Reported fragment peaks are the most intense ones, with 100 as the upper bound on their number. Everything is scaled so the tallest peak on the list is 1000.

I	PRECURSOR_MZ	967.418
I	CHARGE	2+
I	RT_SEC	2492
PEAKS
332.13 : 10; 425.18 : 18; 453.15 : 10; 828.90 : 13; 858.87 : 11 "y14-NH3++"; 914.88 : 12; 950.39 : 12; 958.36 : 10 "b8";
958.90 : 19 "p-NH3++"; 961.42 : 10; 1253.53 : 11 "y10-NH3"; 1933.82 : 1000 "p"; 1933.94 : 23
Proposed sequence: AEDHPNYMEC(cam)GDQVLR
Estimated probability: 60%
Neutral mass: 1932.821 Da

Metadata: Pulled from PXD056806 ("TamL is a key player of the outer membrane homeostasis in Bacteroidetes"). Sample source (organism): Flavobacterium johnsoniae. Sample conditions: medium: CYE medium. The peptides result from digestion with trypsin. Instrument: timsTOF Pro.